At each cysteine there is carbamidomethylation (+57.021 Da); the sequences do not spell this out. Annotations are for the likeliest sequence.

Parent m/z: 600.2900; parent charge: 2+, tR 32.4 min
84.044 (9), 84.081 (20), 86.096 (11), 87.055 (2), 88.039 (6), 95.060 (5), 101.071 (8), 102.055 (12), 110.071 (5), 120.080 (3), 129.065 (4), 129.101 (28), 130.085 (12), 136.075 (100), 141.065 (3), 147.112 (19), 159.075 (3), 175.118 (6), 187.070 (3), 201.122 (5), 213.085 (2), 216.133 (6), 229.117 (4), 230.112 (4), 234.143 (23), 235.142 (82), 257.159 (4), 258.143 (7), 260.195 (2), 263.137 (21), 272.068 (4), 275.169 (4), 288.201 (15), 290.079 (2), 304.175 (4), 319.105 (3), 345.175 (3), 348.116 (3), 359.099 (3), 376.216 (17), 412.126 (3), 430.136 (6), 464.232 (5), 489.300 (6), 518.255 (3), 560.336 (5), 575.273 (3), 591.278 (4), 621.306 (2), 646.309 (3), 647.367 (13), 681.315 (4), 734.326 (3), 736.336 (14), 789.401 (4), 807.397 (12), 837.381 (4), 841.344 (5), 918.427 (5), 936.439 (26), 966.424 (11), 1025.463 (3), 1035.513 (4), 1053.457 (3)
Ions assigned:
136.08: imm. Y
129.10: y1-H2O
234.14: y2
84.08: imm. K-NH3
147.11: y1
736.34: b6
130.09: y1-NH3
102.06: imm. E
966.42: b8
84.04: imm. E-H2O
88.04: imm. D
216.13: y2-H2O
464.23: y4
837.38: b7
591.28: prec-H2O++
304.18: b2
1053.46: b9
1025.46: a9
120.08: imm. F
345.18: y3-H2O
621.31: b5
Suggested sequence: RFPGYDTESK (prob. 0.95)
Mass error: +3.0 ppm; Share of listed intensity explained: 46%; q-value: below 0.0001; Protein's organism: Sparus aurata
Likely interfering peptide: YVECSALTQK (2+, m/z 599.79): b2 263.14, y2 275.17, y3 376.22, y4 489.30, y5 560.34, y6 647.37, y7 807.40, y8 936.44, y9 1035.51

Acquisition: The sample derives from Sparus aurata. Sample conditions: material: skin mucus; treatment: hypoxia. Protease for the digest: trypsin. Data acquired on Q Exactive.